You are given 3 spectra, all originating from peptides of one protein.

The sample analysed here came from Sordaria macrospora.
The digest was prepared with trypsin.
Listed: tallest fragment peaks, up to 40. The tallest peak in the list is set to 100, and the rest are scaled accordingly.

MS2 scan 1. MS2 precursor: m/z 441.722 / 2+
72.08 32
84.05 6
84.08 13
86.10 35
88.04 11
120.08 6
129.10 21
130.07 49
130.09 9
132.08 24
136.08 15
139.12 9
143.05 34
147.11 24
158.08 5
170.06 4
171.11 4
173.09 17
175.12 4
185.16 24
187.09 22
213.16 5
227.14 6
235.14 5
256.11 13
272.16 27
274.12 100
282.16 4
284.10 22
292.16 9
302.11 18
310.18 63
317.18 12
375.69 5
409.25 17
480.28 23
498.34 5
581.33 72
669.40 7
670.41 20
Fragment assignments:
y1: 147.11
y2: 310.18
y3: 409.25
y4: 480.28
y5: 581.33
b2: 302.11
y1-H2O: 129.10
y1-NH3: 130.09
y2-H2O: 292.16
y5-H2O++: 282.16
y6-NH3++: 375.69
b2-H2O: 284.10
a1: 88.04
a2: 274.12
int. AV: 171.11
int. TA: 173.09
int. TAV: 272.16
V immonium: 72.08
K-NH3 immonium: 84.08
Y immonium: 136.08
Best match: DWTAVYK
Confidence in the match: 99%

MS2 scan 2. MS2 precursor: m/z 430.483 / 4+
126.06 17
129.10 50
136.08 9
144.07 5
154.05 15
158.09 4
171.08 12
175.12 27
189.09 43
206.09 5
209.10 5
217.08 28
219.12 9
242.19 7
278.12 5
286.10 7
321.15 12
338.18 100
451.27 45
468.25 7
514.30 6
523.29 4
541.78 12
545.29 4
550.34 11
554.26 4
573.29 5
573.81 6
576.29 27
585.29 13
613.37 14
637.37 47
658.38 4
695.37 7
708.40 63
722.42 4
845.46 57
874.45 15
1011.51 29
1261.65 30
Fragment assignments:
y1: 175.12
y2: 338.18
y3: 451.27
y4: 550.34
y5: 637.37
y6: 708.40
y7: 845.46
y9++: 523.29
y10++: 573.81
y11: 1261.65
y12++: 695.37
b2: 217.08
b5: 573.29
b8: 874.45
b9: 1011.51
b10++: 541.78
b11++: 585.29
y1-NH3: 158.09
y2-NH3: 321.15
b11-H2O++: 576.29
a2: 189.09
a5: 545.29
int. HA: 209.10
int. LK: 242.19
Y immonium: 136.08
Best match: SELKDTSIHASVIYR
Confidence in the match: 99%

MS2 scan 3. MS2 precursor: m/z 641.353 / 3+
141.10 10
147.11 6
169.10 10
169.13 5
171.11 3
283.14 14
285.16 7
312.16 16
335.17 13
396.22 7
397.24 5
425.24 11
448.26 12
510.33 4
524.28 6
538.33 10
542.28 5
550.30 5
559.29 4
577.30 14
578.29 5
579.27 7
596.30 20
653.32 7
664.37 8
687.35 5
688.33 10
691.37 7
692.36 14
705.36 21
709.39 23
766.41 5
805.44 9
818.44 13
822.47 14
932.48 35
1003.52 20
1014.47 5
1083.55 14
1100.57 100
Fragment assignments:
y1: 147.11
y3: 335.17
y4: 448.26
y5: 577.30
y6: 705.36
y7: 818.44
y8: 932.48
y9: 1003.52
y10: 1100.57
b2: 171.11
b3: 285.16
b6: 596.30
b7: 709.39
b8: 822.47
y5-H2O: 559.29
y6-H2O: 687.35
y6-NH3: 688.33
y10-NH3: 1083.55
y10-NH3++: 542.28
b6-H2O: 578.29
b6-NH3: 579.27
b7-H2O: 691.37
b7-NH3: 692.36
b8-NH3: 805.44
int. PA-CO: 141.10
int. PA: 169.10
int. PAN: 283.14
int. PVD: 312.16
int. PVDL: 425.24
int. PANLQ: 524.28
int. PVDLL: 538.33
int. PANLQE: 653.32
Best match: LGNPVDLLPANLQEIGMK
Confidence in the match: 99%

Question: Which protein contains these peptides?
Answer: S-adenosyl-L-methionine-dependent methyltransferase (SMACR_06301, A0A8S8Z9E5).

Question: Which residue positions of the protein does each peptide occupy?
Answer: DWTAVYK (222-228), LGNPVDLLPANLQEIGMK (276-293), SELKDTSIHASVIYR (361-375).

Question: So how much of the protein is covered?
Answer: 40/385 residues (10%).